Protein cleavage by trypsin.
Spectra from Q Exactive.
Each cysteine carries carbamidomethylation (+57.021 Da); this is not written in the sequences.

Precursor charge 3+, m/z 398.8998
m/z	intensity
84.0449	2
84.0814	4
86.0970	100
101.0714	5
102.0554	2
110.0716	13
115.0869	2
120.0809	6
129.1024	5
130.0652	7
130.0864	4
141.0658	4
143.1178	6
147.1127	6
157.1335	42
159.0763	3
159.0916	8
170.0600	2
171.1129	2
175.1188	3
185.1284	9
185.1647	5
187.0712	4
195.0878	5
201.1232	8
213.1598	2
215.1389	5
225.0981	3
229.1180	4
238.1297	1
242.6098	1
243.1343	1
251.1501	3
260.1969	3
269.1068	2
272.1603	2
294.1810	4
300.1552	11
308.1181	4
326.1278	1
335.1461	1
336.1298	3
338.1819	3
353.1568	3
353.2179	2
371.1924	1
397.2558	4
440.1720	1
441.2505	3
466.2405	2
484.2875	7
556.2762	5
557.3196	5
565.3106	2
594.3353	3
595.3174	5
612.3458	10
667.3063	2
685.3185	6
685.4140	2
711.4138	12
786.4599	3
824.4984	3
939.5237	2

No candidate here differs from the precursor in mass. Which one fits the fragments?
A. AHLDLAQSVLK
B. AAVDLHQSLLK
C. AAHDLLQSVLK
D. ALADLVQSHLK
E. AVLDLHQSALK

Answer: D
Matching the b and y ions to the spectrum gives 2 for A, 2 for B, 2 for C, 9 for D and 3 for E.

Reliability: 99%
Fragment ions: imm. Q-NH3 84.0449, imm. K-NH3 84.0814, imm. L/I 86.0970, imm. Q 101.0714, imm. H 110.0716, y1-H2O 129.1024, y1-NH3 130.0864, y1 147.1127, a2 157.1335, int. AD-CO 159.0763, b2 185.1284, int. LV-CO 185.1647, int. AD 187.0712, int. DL-CO 201.1232, int. LV 213.1598, int. SH 225.0981, int. DL 229.1180, int. HL 251.1501, y2 260.1969, int. LAD 300.1552, int. QSH-H2O 335.1461, int. SHL 338.1819, int. QSH 353.1568, b4 371.1924, y3 397.2558, int. QSHL 466.2405, y4 484.2875, y5-H2O 594.3353, y5-NH3 595.3174, y5 612.3458, y7 824.4984, y8 939.5237